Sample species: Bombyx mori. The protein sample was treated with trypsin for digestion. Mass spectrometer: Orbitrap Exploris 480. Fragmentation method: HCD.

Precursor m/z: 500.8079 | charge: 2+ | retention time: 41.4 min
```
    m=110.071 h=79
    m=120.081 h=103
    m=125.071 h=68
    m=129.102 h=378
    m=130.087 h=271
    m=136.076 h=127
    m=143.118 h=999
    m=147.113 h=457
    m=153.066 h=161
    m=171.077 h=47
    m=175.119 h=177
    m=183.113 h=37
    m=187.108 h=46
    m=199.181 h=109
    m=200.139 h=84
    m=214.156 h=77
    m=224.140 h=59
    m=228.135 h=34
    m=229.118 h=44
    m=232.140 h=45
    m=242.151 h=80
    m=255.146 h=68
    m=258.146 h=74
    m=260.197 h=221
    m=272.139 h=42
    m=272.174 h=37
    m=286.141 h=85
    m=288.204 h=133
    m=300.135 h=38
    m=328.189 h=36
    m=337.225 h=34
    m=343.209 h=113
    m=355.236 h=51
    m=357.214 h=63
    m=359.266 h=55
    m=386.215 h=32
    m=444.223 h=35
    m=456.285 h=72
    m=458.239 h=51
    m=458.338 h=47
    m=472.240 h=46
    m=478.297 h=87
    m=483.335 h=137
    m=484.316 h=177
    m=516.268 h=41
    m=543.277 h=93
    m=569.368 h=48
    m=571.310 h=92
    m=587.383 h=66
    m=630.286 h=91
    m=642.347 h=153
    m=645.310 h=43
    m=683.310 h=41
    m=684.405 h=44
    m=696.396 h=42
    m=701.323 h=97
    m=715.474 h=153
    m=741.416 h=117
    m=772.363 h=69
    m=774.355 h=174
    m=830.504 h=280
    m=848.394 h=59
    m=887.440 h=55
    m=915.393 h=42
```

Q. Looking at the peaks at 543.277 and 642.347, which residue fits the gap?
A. Between the peaks lies a gap of 99.070, matching valine (V), for which the residue mass is 99.068.

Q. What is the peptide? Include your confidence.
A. [Carbamidomethyl]-LDKEVVIK - 90%

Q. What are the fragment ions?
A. 143.118 [a1], 147.113 [y1], 129.102 [y1-H2O], 830.504 [y7], 130.087 [y1-NH3], 260.197 [y2], 715.474 [y6], 642.347 [b5], 741.416 [b6], 543.277 [b4], 286.141 [b2], 258.146 [a2], 456.285 [int KEVV], 587.383 [y5], 357.214 [int KEV], 359.266 [y3], 569.368 [y5-H2O], 458.338 [y4], 472.240 [int DKEV], 229.118 [int EV], 272.139 [b4^2], 328.189 [int EVV]

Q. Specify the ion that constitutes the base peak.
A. For m/z 143.118, the assignment is a1: the first residue (L), charge 1+, minus CO.